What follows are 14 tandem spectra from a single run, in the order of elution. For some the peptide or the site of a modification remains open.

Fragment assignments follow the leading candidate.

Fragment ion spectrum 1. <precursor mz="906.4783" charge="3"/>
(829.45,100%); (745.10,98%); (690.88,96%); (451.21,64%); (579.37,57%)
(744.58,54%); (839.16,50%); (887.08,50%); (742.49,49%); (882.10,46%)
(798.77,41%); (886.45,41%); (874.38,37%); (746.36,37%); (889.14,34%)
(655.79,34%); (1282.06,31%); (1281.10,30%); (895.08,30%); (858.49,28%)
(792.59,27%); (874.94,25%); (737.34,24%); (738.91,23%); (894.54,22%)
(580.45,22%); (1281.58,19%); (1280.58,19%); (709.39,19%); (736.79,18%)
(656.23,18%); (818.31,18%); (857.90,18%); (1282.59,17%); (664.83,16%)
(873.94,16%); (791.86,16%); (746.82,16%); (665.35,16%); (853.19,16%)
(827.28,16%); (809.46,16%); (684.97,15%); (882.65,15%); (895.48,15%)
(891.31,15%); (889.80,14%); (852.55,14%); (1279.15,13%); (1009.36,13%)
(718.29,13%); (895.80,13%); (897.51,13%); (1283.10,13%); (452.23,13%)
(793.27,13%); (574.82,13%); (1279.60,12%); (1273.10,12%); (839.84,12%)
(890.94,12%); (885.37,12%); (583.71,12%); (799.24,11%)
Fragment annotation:
  451.21 y1
  737.34 b1
  894.54 y5
  1281.58 b9
  709.39 y3
  791.86 b13^2+
  452.23 y1 M+1
Top candidate: [TMTpro]-K[TMTpro]SAGGSGGAGGGEQNGQEEK[TMTpro]
Probability: 90%
Runners-up: -
Molecular formula: C93[13C]21H188N28[15N]6O41; Protein: Mothers against decapentaplegic homolog 2 (SMAD2, Q15796); Protein's organism: Homo sapiens

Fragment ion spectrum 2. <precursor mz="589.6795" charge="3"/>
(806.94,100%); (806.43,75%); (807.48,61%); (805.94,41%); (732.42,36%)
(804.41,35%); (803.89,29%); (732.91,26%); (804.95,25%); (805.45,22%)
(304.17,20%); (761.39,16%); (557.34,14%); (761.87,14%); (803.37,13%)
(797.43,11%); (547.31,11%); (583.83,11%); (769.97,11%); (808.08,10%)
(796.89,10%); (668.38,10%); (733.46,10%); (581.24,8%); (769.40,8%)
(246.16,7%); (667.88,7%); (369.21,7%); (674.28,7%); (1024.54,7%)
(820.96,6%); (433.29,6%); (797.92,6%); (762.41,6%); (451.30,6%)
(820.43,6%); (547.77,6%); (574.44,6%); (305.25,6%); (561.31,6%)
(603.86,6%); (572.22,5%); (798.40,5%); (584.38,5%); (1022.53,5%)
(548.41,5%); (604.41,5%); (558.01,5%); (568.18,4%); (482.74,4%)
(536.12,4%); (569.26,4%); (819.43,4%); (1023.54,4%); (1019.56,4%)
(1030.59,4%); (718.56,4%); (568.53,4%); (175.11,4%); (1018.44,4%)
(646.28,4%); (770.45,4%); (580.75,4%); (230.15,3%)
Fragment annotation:
  732.42 b7^2+
  304.17 y2
  803.37 y6
  797.43 b8^2+
  547.31 b4^2+
  583.83 prec-H2O^3+
  668.38 b6^2+
  674.28 y5
  561.31 y4
  603.86 b5^2+
  1030.59 y8
  175.11 y1
Top candidate: [TMTpro]-K[TMTpro]QVELQEER
Probability: 90%
Runners-up: -
Molecular formula: C64[13C]14H133N17[15N]4O24; Protein: Kinesin-like protein KIFC1 (KIFC1, Q9BW19); Protein's organism: Homo sapiens

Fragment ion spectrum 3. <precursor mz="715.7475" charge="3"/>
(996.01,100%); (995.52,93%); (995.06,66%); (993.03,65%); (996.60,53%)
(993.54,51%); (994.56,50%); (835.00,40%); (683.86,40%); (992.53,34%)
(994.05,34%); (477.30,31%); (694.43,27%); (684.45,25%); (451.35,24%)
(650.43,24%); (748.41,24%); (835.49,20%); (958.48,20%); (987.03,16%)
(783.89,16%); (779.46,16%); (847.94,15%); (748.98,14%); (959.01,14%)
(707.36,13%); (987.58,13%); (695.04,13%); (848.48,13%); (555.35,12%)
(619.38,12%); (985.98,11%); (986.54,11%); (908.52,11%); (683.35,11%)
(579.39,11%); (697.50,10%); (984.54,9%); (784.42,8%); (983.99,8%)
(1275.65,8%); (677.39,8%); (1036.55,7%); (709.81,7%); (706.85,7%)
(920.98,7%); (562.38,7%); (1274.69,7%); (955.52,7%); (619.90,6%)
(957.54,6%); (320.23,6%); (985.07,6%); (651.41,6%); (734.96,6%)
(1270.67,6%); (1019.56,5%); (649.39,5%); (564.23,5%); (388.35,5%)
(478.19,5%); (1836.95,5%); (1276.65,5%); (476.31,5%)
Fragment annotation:
  835.00 y9^2+
  683.86 b7^2+
  477.30 b2
  451.35 y1
  650.43 y3
  748.41 b8^2+
  783.89 b9^2+
  779.46 y4
  847.94 b10^2+
  555.35 b5^2+
  619.38 b6^2+
  908.52 y5
  579.39 y2
  677.39 b4
  1036.55 y6
  709.81 prec-H2O^3+
  562.38 y2-NH3
  651.41 y3 M+1
  734.96 y7^2+
  1019.56 y6-NH3
  649.39 a4
  564.23 b3
  478.19 b2 M+1
Top candidate: [TMTpro]-GDSIK[TMTpro]QEEAQK[TMTpro]
Probability: 99%
Runners-up: -
Molecular formula: C74[13C]21H160N18[15N]6O30; Protein: ATR-interacting protein (ATRIP, Q8WXE1); Protein's organism: Homo sapiens

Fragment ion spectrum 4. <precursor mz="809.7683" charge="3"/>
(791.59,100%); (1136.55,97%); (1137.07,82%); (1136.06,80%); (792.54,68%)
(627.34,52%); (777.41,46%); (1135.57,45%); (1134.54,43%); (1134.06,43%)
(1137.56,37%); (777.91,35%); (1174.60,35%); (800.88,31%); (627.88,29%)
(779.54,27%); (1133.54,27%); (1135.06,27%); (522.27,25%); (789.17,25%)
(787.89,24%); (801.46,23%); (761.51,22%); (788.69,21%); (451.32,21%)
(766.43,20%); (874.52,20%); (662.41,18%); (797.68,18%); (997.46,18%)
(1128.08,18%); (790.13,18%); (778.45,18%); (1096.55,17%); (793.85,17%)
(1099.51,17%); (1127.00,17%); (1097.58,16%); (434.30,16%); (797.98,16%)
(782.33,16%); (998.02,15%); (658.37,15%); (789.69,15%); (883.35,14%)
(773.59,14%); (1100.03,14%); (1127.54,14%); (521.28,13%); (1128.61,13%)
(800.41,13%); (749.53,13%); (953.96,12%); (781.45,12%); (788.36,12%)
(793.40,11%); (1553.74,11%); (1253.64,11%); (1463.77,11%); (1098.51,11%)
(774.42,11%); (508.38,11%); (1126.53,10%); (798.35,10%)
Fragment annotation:
  627.34 y7^2+
  777.41 y11^2+
  1174.60 b9
  761.51 b4
  874.52 b5
  662.41 b3
  997.46 y15^2+ or b13^2+
  1127.00 b15^2+
  434.30 y3 or b1
  658.37 y5
  883.35 y13^2+
  521.28 y4
  953.96 b12^2+
  1553.74 y11
  1253.64 y7
Top candidate: [TMTpro]-EVEVIGGADK[TMTpro]YHSVC[Carbamidomethyl]R
Probability: 90%
Runners-up: -
Molecular formula: C93[13C]14H173N25[15N]4O32S; Protein: Thymidine kinase, cytosolic (TK1, P04183); Protein's organism: Homo sapiens

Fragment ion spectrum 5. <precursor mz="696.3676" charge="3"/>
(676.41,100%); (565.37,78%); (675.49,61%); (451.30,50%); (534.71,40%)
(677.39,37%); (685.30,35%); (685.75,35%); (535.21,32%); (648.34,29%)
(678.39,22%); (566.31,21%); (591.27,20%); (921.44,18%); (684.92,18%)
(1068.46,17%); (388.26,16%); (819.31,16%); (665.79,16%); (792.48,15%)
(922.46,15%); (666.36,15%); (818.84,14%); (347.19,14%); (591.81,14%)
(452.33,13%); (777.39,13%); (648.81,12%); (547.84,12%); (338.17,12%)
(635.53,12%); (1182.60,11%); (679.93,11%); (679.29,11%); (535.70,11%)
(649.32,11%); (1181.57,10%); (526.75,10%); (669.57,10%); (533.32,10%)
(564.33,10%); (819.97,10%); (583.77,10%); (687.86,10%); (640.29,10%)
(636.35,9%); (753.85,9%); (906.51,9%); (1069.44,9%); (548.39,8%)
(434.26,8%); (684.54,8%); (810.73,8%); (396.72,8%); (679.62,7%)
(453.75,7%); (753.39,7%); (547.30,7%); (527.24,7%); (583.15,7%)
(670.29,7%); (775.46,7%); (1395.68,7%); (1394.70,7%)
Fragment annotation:
  676.41 b11-H2O^2+
  451.30 y1
  685.30 b11^2+
  591.27 b9^2+ or y8^2+
  818.84 b14^2+
  452.33 y1 M+1
  1181.57 b9 or y8
  564.33 y2
  906.51 y6 or b7
  434.26 y1-NH3
  753.39 b13-H2O^2+
  547.30 y2-NH3
  527.24 b8^2+
Top candidate: [TMTpro]-GSPGMDGFQGMPGLK[TMTpro]
Probability: 85%
Runners-up: anything else - 15%
Molecular formula: C79[13C]14H149N19[15N]4O26S2; Protein: Collagen alpha-2(IV) chain (COL4A2, P08572); Protein's organism: Homo sapiens

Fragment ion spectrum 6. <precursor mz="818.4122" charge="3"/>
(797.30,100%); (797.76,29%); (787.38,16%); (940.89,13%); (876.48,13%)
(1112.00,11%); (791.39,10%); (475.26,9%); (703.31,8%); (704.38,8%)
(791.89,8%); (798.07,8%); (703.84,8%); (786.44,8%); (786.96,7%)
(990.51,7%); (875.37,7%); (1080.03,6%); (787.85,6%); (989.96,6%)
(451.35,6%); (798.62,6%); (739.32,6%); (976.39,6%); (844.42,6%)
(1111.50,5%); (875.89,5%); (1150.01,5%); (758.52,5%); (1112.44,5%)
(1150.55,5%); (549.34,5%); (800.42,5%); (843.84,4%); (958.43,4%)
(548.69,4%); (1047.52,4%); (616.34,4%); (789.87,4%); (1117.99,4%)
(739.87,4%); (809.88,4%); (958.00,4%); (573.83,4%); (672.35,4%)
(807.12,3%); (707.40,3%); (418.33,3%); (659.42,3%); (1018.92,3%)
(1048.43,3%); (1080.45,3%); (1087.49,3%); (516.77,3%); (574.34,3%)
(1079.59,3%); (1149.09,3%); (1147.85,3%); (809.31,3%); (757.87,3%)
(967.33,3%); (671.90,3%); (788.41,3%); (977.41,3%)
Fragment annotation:
  1112.00 b17^2+
  475.26 y4
  703.31 y6
  875.37 y8
  976.39 y9
  1047.52 y10
  1048.43 y10 M+1
  977.41 y9 M+1
Top candidate: [TMTpro]-VREITENLM[Oxidation]ATGDLDQDGR
Probability: 90%
Runners-up: -
Molecular formula: C94[13C]7H170N28[15N]2O38S; Protein: Plastin-2 (LCP1, P13796); Protein's organism: Homo sapiens

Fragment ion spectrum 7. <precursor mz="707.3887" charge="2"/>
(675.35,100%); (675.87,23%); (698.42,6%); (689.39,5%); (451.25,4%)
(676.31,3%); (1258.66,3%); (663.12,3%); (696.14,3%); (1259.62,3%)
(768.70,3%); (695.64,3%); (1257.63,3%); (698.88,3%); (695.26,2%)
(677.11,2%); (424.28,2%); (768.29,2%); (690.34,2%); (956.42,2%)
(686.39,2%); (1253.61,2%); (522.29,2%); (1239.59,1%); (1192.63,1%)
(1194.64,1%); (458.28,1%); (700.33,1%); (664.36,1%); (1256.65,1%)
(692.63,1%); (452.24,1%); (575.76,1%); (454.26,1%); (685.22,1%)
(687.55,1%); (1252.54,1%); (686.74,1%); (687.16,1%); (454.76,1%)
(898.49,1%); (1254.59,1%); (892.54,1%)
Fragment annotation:
  698.42 prec-H2O^2+
Top candidate: [TMTpro]-FM[Oxidation]EVEVAIR
Probability: 90%
Runners-up: -
Molecular formula: C57[13C]7H105N13[15N]2O18S; Protein: Exportin-T (XPOT, O43592); Protein's organism: Homo sapiens

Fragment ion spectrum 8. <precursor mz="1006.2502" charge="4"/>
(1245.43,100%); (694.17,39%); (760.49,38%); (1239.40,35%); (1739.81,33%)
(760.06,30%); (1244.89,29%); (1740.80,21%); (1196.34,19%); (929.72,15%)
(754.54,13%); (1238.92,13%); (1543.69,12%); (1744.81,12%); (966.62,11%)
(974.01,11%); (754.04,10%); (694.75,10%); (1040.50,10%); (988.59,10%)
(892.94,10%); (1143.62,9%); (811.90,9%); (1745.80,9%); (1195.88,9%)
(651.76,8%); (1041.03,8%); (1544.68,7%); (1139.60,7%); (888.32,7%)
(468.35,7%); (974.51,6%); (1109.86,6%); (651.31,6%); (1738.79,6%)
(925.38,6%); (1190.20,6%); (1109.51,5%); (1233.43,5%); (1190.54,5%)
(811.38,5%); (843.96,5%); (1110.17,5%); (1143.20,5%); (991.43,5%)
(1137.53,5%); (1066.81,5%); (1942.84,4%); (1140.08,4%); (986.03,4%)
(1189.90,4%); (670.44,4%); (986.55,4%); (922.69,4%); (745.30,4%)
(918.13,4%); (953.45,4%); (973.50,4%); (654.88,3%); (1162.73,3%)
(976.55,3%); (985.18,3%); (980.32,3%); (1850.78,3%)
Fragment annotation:
  1245.43 b34^3+
  694.17 b18^3+
  760.49 b20^3+
  1196.34 b33^3+
  1744.81 y17
  1040.50 b18^2+
  892.94 b15^2+
  1143.62 b31^3+
  811.90 b22^3+
  1745.80 y17 M+1
  1139.60 b20^2+
  1942.84 y19
  670.44 b3
  953.45 y9
  654.88 b10^2+
  976.55 b17^2+
Top candidate: [TMTpro]-VEHPNGTGVLGPHSPPAQPTPGPPDNTLQETGTFPSS
Probability: 90%
Runners-up: -
Molecular formula: C170[13C]7H270N46[15N]2O59; Protein: tRNA (uracil-5-)-methyltransferase homolog A (TRMT2A, Q8IZ69); Protein's organism: Homo sapiens

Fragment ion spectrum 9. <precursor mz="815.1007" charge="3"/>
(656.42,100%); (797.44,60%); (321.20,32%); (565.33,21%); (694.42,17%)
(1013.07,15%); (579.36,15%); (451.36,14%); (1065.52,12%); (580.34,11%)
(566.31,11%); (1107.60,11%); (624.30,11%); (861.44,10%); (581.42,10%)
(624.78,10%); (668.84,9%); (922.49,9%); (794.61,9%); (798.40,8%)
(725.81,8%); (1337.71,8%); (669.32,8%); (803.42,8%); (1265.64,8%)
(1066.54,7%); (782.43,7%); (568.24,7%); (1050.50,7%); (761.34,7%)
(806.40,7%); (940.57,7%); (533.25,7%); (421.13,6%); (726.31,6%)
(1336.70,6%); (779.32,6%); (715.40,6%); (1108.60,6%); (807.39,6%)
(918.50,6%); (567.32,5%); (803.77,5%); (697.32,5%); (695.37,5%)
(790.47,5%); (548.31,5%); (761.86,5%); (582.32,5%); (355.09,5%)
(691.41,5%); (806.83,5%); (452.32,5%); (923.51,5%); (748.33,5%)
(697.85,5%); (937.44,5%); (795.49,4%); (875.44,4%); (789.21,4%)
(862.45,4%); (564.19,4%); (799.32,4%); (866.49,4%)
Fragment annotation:
  565.33 y2
  694.42 y3
  451.36 y1
  1065.52 b8
  1107.60 y8
  624.30 b10-H2O^2+
  861.44 b6
  668.84 b11^2+
  922.49 y5
  725.81 b13^2+
  1265.64 b10
  1066.54 b8 M+1
  1050.50 y7
  761.34 b14^2+
  1336.70 b11
  1108.60 y8 M+1
  918.50 b7
  697.32 b12^2+
  695.37 y3 M+1
  790.47 y4-NH3
  548.31 y2-NH3
  691.41 b4
  452.32 y1 M+1
  923.51 y5 M+1
  748.33 b5
  875.44 b16^2+
  862.45 b6 M+1
Top candidate: [TMTpro]-EEGAGLGFSLAGGADLENK[TMTpro]
Probability: 99%
Runners-up: -
Molecular formula: C94[13C]14H173N23[15N]4O36; Protein: Pro-interleukin-16 (IL16, Q14005); Protein's organism: Homo sapiens

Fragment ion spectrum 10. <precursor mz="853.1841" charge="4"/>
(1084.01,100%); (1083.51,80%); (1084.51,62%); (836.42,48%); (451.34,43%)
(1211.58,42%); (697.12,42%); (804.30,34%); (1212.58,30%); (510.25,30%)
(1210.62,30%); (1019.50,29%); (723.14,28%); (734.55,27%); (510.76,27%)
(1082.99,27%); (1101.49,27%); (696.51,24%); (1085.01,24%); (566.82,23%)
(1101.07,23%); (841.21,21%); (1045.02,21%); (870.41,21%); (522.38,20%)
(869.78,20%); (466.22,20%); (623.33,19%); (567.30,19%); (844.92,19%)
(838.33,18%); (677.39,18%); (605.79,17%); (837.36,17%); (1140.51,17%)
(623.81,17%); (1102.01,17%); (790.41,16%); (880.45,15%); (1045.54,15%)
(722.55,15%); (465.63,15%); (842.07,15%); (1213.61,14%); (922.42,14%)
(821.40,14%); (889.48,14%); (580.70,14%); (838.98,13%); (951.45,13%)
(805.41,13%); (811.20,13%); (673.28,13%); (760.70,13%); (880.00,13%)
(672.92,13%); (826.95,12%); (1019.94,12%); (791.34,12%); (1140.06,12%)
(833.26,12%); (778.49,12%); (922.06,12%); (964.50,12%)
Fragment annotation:
  1083.51 y19^2+
  804.30 y8
  1019.50 b7
  677.39 b3
  790.41 b4
  805.41 y8 M+1
Top candidate: [TMTpro]-ENEITGALLPC[Carbamidomethyl]LDESRFENLGVSSLGER
Probability: 50%
Runners-up: anything else - 50%

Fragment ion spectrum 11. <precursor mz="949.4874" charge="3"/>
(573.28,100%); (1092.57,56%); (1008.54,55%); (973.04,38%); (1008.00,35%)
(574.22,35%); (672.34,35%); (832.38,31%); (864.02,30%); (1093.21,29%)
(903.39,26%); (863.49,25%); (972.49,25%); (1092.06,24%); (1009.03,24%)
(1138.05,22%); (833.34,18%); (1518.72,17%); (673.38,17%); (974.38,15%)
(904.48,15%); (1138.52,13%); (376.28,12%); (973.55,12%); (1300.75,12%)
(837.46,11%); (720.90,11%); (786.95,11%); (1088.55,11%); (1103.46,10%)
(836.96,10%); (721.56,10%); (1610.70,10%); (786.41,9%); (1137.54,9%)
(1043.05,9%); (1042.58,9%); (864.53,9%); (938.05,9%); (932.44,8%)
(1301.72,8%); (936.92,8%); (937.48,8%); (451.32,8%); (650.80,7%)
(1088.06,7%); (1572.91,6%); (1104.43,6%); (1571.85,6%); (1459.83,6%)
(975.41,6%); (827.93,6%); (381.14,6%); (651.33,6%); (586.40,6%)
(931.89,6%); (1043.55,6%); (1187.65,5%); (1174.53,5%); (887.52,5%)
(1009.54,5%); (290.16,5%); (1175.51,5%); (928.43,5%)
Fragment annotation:
  573.28 y5
  1008.54 b18^2+
  574.22 y5 M+1
  672.34 y6
  832.38 y7
  903.39 y8
  863.49 b15-H2O^2+
  972.49 b17^2+
  1138.05 b20^2+
  833.34 y7 M+1
  974.38 y9
  904.48 y8 M+1
  376.28 b1
  1300.75 b10
  837.46 b14^2+
  720.90 b12-H2O^2+
  786.95 b13^2+
  1088.55 b19^2+
  1103.46 y10
  1301.72 b10 M+1
  936.92 b16^2+
  1572.91 b13 M+1
  1104.43 y10 M+1
  1571.85 b13
  1459.83 y14
  975.41 y9 M+1
  827.93 b14-H2O^2+
  586.40 b3
  1174.53 y11
  887.52 b6
  290.16 y2
  1175.51 y11 M+1
Top candidate: [TMTpro]-APLSTLNGEISALTAEAAC[Carbamidomethyl]VPADDR
Probability: 99%
Runners-up: -
Molecular formula: C114[13C]7H201N31[15N]2O43S; Protein: DNA-binding protein inhibitor ID-1 (ID1, P41134); Protein's organism: Homo sapiens

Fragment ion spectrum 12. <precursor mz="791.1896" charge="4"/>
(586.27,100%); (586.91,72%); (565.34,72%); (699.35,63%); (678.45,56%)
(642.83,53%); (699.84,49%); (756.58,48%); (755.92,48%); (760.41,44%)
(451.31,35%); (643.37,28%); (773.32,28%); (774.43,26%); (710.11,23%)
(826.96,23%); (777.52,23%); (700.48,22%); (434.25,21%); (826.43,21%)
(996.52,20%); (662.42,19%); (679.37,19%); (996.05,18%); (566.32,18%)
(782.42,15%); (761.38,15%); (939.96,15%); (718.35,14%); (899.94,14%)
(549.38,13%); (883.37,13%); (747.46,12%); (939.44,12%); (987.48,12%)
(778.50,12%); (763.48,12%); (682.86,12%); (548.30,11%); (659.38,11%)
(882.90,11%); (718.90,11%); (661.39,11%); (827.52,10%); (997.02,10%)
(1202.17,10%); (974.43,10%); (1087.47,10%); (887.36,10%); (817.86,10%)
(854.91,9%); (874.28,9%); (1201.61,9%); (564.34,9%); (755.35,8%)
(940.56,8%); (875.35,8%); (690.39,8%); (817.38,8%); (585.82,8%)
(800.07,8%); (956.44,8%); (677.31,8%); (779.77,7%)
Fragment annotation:
  586.27 b8^2+
  565.34 y2
  699.35 b10^2+
  678.45 y3
  642.83 b9^2+
  755.92 b11^2+
  760.41 b4
  451.31 y1
  777.52 y4
  434.25 b1
  826.43 y12^2+
  996.52 y15^2+
  679.37 y3 M+1
  566.32 y2 M+1
  761.38 b4 M+1
  899.94 b14^2+
  939.44 y14^2+
  778.50 y4 M+1
  682.86 y9^2+
  548.30 y2-NH3
  659.38 b3
  882.90 y13^2+
  661.39 y3-NH3
  1202.17 y19^2+
Top candidate: [TMTpro]-EPQTPTNVIILSEAEEESLVLNK[TMTpro]
Probability: 99%
Runners-up: -
Molecular formula: C127[13C]14H235N29[15N]4O47; Protein: Nuclear pore complex protein Nup88 (NUP88, Q99567); Protein's organism: Homo sapiens

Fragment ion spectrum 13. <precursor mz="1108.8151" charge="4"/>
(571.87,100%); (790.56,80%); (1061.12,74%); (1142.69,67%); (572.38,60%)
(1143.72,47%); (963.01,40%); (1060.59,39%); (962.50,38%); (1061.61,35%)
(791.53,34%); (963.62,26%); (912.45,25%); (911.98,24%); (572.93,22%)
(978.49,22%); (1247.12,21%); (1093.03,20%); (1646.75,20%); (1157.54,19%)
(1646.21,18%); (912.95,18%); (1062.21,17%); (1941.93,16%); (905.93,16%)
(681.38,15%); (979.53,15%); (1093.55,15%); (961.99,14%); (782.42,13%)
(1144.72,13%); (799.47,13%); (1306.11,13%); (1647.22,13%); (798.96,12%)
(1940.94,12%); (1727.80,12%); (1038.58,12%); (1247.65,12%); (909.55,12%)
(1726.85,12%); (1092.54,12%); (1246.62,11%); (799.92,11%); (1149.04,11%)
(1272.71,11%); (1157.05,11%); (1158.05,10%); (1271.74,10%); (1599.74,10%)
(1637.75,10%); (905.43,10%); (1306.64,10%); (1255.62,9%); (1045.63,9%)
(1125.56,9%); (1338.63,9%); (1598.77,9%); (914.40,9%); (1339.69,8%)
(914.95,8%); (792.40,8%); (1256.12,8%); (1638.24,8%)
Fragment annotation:
  571.87 y8^2+
  790.56 y4
  1142.69 y8
  1143.72 y8 M+1
  963.01 y15^2+
  1060.59 y17^2+
  791.53 y4 M+1
  911.98 y14^2+
  1247.12 y20^2+
  1157.54 b16^2+
  1646.21 b25^2+
  1941.93 b13 M+1
  1306.11 b19^2+
  798.96 y12^2+
  1940.94 b13
  1727.80 b11 M+1
  1038.58 b6
  909.55 b5
  1726.85 b11
  1271.74 y9
  1599.74 b10 M+1
  1045.63 y7
  1125.56 y18^2+ or y8-NH3
  1338.63 b8
  1598.77 b10
  1339.69 b8 M+1
Top candidate: [TMTpro]-DFQTLENWM[Oxidation]LQTLNEEPVTPEPEVEPPSAPELK[TMTpro]
Probability: 90%
Runners-up: -
Molecular formula: C186[13C]14H309N41[15N]4O65S; Protein: Thioredoxin domain-containing protein 5 (TXNDC5, Q8NBS9); Protein's organism: Homo sapiens

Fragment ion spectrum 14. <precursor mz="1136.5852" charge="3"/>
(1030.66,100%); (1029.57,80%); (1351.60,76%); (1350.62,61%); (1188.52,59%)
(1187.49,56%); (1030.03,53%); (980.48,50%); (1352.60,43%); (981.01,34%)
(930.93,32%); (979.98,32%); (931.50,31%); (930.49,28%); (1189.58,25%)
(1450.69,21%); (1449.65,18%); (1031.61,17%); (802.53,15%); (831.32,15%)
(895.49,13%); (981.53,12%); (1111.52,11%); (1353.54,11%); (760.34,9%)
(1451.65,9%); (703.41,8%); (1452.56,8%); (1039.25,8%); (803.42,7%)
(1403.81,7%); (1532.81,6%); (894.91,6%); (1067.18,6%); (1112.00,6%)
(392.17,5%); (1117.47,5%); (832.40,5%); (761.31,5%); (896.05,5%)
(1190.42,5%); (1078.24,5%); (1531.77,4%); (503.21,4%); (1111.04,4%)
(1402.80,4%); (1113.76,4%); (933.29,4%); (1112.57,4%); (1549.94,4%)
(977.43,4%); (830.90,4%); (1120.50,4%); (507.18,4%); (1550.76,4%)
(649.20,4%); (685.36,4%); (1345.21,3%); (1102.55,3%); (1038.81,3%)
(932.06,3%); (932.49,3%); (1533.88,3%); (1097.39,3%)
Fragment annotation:
  1350.62 y12
  1187.49 y11
  1030.03 b17^2+
  980.48 b16^2+
  930.93 b15^2+
  1449.65 y13
  802.53 b5
  831.32 y8-H2O
  895.49 b14^2+
  1111.52 b18^2+
  703.41 b4
  803.42 b5 M+1
  392.17 y3
  977.43 y9
  507.18 y4
  649.20 y6
  685.36 b4-H2O
Top candidate: [TMTpro]-AEVVVQVPYLEAGEAVVYPLQEAAADGC[Carbamidomethyl]R
Probability: 99%
Runners-up: -
Molecular formula: C145[13C]7H240N36[15N]2O48S; Protein: Rho GTPase-activating protein 45 (ARHGAP45, Q92619); Protein's organism: Homo sapiens

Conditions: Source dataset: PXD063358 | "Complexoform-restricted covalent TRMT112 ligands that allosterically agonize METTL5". Sample from Homo sapiens. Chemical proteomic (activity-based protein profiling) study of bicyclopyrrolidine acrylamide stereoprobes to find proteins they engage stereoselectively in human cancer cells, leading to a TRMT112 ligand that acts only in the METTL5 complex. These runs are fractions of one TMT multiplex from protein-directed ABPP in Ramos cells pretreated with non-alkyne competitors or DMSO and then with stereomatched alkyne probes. Ramos cells treated with competitors (50 µM, 3 h) then alkyne probes (10 µM, 1 h); lysate click-conjugated to biotin-azide, streptavidin-enriched, on-bead trypsin digest, TMT labelled, fractionated; C18 nanoLC, Orbitrap MS3-based TMT quantification. The sample: strain: Ramos; material: cells; extract: streptavidin enrichment of probe-labelled proteins (protein-directed ABPP); method: TMT multiplex, MS3, Orbitrap; multiplexed conditions: DMSO or competitors FWG-1A, FWG-1B, FWG-2A, FWG-2B (50 µM, 3 h) followed by alkyne probes FWG-3A, FWG-3B, FWG-4A, FWG-4B (10 µM, 1 h); fraction: 06. Enzyme used for proteolysis: trypsin. Fragmentation was done with CID. Fragments were measured at unit resolution, so match them within 0.5 m/z.